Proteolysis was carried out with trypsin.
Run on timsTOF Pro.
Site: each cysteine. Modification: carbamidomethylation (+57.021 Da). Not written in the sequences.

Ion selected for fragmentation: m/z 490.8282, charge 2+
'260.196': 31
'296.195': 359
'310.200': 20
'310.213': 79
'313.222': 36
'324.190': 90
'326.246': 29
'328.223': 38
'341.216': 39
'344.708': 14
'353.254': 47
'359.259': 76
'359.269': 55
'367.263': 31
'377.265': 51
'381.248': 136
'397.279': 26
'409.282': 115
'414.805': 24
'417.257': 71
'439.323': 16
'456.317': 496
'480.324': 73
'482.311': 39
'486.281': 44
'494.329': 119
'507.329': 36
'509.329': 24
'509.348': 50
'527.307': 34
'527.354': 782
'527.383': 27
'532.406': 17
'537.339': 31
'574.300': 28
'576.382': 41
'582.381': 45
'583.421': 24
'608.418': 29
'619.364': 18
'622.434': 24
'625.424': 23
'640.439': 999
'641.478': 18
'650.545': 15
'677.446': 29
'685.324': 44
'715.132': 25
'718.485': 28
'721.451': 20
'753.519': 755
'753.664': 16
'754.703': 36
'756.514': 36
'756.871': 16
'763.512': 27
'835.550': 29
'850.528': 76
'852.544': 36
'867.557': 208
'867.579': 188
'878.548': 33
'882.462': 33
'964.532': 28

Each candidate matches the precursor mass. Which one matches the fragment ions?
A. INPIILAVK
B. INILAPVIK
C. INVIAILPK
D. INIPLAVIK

B; INILAPVIK. The b and y ions that match come to 3 for A, 10 for B, 3 for C and 8 for D.

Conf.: 0.99
Annotation: 260.20: y2 | 359.27: y3 | 456.32: y4 | 527.35: y5 | 640.44: y6 | 753.52: y7 | 377.27: y7++ | 867.56: y8 | 341.22: b3 | 721.45: b7 | 850.53: y8-NH3 | 324.19: b3-NH3 | 507.33: b5-H2O | 313.22: a3 | 482.31: parent-NH3++ | 310.21: internal PVI | 381.25: internal LAPV